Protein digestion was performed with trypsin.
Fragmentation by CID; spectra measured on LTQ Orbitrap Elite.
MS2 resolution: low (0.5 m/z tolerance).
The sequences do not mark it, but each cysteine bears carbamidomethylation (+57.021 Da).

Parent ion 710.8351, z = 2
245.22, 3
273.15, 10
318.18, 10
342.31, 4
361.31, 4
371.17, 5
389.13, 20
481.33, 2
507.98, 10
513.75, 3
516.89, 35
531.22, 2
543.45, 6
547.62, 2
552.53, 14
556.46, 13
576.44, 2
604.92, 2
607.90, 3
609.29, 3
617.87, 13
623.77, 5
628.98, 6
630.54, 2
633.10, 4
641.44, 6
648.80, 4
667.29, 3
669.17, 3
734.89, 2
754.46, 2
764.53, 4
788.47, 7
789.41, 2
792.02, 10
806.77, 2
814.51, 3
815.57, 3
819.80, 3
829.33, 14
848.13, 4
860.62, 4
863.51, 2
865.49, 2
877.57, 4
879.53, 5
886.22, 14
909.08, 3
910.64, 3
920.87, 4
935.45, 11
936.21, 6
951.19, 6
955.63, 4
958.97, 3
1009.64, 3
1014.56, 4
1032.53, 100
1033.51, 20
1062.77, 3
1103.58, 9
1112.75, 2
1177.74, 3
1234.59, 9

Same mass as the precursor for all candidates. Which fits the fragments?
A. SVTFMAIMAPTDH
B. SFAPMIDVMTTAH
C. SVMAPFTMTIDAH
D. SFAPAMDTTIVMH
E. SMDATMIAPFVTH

C = SVMAPFTMTIDAH.

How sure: almost certain
Fragment matches: y3 at 342.31, y5 at 556.46, y7 at 788.47, y8 at 935.45, y9 at 1032.53, y9 2+ at 516.89, y10 at 1103.58, y10 2+ at 552.53, y11 at 1234.59, y11 2+ at 617.87, b3 at 318.18, b4 at 389.13, b8 at 865.49, y9-H2O at 1014.56, y9-H2O 2+ at 507.98, b4-H2O at 371.17, a4 at 361.31, y7 M+1 at 789.41, y9 M+1 at 1033.51